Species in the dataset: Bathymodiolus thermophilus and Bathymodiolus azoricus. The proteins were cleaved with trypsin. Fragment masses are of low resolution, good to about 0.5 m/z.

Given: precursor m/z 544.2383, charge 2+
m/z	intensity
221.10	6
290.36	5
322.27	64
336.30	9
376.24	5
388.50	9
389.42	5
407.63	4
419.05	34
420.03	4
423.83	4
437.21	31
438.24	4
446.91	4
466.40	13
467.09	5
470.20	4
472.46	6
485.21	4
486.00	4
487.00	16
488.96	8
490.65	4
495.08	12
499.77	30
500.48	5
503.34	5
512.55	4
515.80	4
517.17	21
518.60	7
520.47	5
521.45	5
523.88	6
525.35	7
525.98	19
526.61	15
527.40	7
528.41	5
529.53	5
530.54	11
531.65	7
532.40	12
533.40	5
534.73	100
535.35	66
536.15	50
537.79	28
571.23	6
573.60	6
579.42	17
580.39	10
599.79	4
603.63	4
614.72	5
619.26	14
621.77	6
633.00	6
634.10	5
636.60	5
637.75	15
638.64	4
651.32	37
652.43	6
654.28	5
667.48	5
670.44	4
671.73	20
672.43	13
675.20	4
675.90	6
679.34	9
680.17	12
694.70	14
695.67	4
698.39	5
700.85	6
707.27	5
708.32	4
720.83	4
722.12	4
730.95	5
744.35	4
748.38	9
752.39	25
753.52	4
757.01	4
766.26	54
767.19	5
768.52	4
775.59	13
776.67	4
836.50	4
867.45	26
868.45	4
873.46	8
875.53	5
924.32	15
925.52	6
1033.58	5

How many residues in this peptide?
It has 9 residues.

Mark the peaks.
| m/z | ion |
|---|---|
| 322.27 | y2 |
| 651.32 | y5 |
| 752.39 | y6 |
| 867.45 | y7 |
| 924.32 | y8 |
| 221.10 | b2 |
| 766.26 | b7 |
| 748.38 | b7-H2O |
| 437.21 | y3 or b4 |
| 535.35 | prec-H2O^2 |
| 652.43 | y5 13C |
| 753.52 | y6 13C |
| 767.19 | b7 13C |
| 868.45 | y7 13C |
| 925.52 | y8 13C |

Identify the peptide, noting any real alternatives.
1. YGDTDVDFR (high)

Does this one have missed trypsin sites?
No.